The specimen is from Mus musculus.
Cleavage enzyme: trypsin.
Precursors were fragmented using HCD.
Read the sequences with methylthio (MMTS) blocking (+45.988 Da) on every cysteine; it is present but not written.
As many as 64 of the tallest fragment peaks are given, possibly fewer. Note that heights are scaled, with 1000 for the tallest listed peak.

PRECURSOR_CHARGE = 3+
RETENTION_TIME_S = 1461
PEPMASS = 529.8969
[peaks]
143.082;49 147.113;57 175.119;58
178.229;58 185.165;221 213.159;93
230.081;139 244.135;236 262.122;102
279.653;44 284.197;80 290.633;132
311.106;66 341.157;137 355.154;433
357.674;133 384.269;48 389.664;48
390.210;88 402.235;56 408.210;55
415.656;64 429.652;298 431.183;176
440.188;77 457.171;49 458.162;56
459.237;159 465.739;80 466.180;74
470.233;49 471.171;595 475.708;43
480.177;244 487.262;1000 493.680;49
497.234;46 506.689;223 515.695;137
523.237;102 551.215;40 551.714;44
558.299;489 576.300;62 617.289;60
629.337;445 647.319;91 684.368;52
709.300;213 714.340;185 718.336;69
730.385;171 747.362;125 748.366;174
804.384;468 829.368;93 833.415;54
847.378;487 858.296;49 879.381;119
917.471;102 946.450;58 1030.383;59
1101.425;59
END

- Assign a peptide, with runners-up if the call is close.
  RNHDGECTAAPTNR
Assignment confidence: confident

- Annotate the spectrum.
  175.119 -> y1; 390.210 -> y3; 487.262 -> y4; 244.135 -> y4²⁺; 558.299 -> y5; 279.653 -> y5²⁺; 629.337 -> y6; 730.385 -> y7; 879.381 -> y8; 408.210 -> b3; 523.237 -> b4; 262.122 -> b4²⁺; 290.633 -> b5²⁺; 709.300 -> b6; 355.154 -> b6²⁺; 858.296 -> b7; 429.652 -> b7²⁺; 480.177 -> b8²⁺; 1030.383 -> b9; 515.695 -> b9²⁺; 1101.425 -> b10; 551.215 -> b10²⁺; 470.233 -> y4-NH3; 471.171 -> b8-H2O²⁺; 506.689 -> b9-H2O²⁺; 143.082 -> int(AA); 551.714 -> b10²⁺ isotope

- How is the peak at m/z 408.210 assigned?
  The m/z 408.210 peak is b3, meaning the first 3 residues (RNH), charge 1+.